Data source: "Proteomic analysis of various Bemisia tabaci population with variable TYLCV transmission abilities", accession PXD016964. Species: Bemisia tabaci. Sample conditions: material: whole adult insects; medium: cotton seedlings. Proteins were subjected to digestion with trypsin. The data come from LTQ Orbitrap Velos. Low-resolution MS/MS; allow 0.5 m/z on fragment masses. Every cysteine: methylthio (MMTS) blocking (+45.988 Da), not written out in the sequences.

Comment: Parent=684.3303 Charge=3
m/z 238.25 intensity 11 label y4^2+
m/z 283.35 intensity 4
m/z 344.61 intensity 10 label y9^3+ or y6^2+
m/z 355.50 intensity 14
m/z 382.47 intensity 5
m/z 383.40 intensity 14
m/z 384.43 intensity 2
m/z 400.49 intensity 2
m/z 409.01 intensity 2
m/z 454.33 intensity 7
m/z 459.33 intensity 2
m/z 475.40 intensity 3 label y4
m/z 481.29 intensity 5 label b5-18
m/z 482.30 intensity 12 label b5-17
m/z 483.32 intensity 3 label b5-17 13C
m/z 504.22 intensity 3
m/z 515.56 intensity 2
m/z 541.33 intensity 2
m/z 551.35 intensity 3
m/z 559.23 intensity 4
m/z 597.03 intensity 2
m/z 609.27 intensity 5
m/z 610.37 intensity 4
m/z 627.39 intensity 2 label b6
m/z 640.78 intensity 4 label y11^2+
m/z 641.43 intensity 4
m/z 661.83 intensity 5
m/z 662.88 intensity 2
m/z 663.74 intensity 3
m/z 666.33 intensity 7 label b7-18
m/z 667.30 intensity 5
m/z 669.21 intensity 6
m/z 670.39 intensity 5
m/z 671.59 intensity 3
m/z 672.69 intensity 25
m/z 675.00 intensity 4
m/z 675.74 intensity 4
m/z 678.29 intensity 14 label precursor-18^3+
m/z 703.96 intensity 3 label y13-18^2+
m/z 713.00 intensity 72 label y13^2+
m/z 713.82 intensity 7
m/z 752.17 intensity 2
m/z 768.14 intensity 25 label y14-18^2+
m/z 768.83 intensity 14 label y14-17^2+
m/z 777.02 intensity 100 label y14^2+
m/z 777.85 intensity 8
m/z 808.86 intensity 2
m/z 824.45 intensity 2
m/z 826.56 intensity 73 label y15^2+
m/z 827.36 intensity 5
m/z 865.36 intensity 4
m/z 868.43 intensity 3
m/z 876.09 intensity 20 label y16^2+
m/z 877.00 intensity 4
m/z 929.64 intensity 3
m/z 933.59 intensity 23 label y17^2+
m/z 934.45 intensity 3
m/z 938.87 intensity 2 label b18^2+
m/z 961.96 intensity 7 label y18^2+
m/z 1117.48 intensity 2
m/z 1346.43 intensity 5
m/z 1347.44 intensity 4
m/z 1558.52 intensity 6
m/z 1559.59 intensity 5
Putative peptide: QGDVVQGSYSLTEPDGSRR (0.99)
Modifications: none
Chemical formula: C84H135N27O33
Calculated mass: 2049.9716 Da
Bonds covered: 9 of 18
Protein: Cuticle protein (BEMITA_LOCUS4228, A0A9P0F1Y7)
Residues: 65-83
Precursor neutral mass: 2049.969 Da
Residues whose order the peaks leave open: G7-S8, Y9-D15, G16-R18